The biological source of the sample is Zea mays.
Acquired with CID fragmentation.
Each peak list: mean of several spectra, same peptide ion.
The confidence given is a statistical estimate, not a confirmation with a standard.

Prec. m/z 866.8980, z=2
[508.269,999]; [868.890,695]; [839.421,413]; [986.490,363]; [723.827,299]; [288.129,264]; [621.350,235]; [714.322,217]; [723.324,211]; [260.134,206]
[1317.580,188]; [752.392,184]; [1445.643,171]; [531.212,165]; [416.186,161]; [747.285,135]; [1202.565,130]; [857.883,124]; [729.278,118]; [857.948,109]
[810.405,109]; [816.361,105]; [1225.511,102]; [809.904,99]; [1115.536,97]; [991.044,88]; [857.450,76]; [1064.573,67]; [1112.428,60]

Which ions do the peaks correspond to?
y4 508.269
y5 +L 621.350
y6 +M 752.392
y7 +S 839.421
y8 +F 986.490
y9 +E 1115.536
y10 +S 1202.565
y11 +D 1317.580
y12 +Q 1445.643
y12²⁺ 723.324
y13²⁺ +W 816.361
b2 +TW 288.129
b3 +Q 416.186
b4 +D 531.212
b6 +SE 747.285
b9 +FSM 1112.428
b10 +L 1225.511
y12-H2O²⁺ 714.322
b6-H2O 729.278
a2 260.134
precursor-H2O²⁺ 857.883
y12²⁺ isotope 723.827

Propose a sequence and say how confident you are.
TWQDSEFSMLPTYK
Confidence in the match: 99%

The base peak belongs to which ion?
m/z 508.269 is y4: the last 4 residues (PTYK), charge 1+.

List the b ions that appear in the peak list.
b2, b3, b4, b6, b9 and b10.